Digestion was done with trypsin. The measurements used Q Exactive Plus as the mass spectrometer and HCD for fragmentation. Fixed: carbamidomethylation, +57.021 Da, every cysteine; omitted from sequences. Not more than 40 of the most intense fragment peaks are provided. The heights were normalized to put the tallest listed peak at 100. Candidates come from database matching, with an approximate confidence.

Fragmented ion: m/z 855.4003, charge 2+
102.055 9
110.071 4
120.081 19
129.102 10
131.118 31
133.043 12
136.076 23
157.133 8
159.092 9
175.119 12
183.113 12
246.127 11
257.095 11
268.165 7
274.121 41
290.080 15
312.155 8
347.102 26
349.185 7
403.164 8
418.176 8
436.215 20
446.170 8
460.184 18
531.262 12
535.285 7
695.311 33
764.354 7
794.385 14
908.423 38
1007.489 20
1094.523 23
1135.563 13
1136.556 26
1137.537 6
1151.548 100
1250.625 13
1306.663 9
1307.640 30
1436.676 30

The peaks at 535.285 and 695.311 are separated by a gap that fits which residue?
The match is cysteine (C) with carbamidomethylation: gap 160.026, residue mass 160.031.

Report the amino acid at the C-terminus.
R = arginine.

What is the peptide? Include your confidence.
- LCEGVGSVNVCVSSSR 0.99

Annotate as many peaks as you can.
102.055 [imm(E)], 133.043 [imm(C(cam))], 175.119 [y1], 246.127 [a2], 274.121 [b2], 290.080 [internal-CE], 347.102 [internal-CEG], 349.185 [y3], 403.164 [b3], 436.215 [y4], 446.170 [internal-CEGV], 460.184 [b4], 535.285 [y5], 695.311 [y6], 794.385 [y7], 908.423 [y8], 1007.489 [y9], 1094.523 [y10], 1151.548 [y11], 1250.625 [y12], 1307.640 [y13], 1436.676 [y14]

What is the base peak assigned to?
The m/z 1151.548 peak is y11, meaning the last 11 residues (GSVNVCVSSSR), charge 1+.

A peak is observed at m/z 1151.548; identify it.
The ion observed at m/z 1151.548 is y11. It represents the last 11 residues (GSVNVCVSSSR), charge 1+.

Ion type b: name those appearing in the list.
b2, b3 and b4.

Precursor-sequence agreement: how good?
That is an error of -0.7 ppm, since the calculated m/z is 855.4009.